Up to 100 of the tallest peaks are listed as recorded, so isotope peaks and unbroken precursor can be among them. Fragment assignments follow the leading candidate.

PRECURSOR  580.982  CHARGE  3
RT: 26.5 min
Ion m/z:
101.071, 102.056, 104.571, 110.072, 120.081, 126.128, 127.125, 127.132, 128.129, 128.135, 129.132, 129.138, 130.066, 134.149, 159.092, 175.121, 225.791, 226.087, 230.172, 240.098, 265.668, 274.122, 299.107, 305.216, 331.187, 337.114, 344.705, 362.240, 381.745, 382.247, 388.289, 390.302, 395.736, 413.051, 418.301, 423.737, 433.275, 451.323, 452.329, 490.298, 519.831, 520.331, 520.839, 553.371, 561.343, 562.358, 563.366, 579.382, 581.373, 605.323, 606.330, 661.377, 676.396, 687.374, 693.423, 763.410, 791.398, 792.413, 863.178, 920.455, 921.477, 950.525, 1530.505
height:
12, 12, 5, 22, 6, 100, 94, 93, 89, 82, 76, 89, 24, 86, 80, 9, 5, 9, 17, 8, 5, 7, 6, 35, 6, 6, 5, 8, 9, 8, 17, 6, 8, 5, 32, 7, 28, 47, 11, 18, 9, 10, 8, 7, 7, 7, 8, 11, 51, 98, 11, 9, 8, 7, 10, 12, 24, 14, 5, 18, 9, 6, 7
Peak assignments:
- y1, 451.323
- y3, 693.423
- y5, 950.525
- b1, 362.240
- b2, 490.298
- b3, 605.323
- b4, 791.398
- b5, 920.455
- y2-NH3, 562.358
- y3-NH3, 676.396
- a4, 763.410
- Imm-Q, 101.071
- Imm-E, 102.056
- Imm-W, 159.092
- tag ion, 305.216
- reporter ion, 126.128
- reporter ion, 127.125
- reporter ion, 127.132
- reporter ion, 128.129
- reporter ion, 128.135
- reporter ion, 129.132
- reporter ion, 129.138
- reporter ion, 134.149
- y1 13C, 452.329
- b3 13C, 606.330
Suggested sequence: (tmtpro)-GQDWEQNQK(tmtpro) 0.99
Modifications: a TMTpro tag on the N-terminus and a TMTpro tag on K9
Elemental formula: C63[13C]14H119N17[15N]4O24
Theoretical neutral mass: 1739.9088 Da
Bonds covered: 7 of 8
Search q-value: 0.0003
Taxon: Mus musculus
Order not fixed by the main ion series: N7-Q8

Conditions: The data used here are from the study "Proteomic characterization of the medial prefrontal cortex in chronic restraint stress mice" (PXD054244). The sample was obtained from Mus musculus. Conditions of this sample: material: medial prefrontal cortex. Protein cleavage by trypsin. Acquisition instrument: Orbitrap Fusion Lumos.